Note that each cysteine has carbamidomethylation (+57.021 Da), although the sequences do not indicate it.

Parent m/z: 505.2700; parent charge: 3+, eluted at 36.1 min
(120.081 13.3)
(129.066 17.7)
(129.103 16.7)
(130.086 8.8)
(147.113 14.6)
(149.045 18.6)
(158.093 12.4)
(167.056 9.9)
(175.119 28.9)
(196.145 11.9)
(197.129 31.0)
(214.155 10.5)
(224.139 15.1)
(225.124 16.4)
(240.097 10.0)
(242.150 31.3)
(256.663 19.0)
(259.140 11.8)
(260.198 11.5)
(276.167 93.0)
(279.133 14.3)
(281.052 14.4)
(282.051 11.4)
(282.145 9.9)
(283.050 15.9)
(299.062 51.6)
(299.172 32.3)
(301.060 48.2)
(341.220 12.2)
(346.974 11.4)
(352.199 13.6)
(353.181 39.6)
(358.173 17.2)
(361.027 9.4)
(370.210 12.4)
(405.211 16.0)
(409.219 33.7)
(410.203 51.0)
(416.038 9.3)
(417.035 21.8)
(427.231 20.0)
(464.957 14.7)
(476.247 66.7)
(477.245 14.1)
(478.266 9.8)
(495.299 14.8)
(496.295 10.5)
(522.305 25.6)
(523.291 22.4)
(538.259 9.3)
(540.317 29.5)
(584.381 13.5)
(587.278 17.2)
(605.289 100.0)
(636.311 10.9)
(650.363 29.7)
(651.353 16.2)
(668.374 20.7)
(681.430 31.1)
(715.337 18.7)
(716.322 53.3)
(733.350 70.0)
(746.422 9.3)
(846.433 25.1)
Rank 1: QLQGIQIQEAETR, 0.99
Bonds covered: 11 of 12
Order taken from the database: Q1-L2
Matched peaks: y1-17 158.093, y1 175.119, a2 214.155, b2-18 224.139, b2-17 225.124, b2 242.150, y2-17 259.140, y2 276.167, internal LQG 299.172, b3-18 352.199, b3-17 353.181, y6-18^2 358.173, b3 370.210, y3 405.211, b4-18 409.219, b4-17 410.203, b4 427.231, y4 476.247, b5-18 522.305, b5-17 523.291, b5 540.317, y5-18 587.278, y5 605.289, b6-18 650.363, b6-17 651.353, b6 668.374, y6-18 715.337, y6-17 716.322, y6 733.350, y7 846.433

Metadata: This one is from Homo sapiens. Proteins were proteolysed with trypsin. Fragmentation mode: HCD.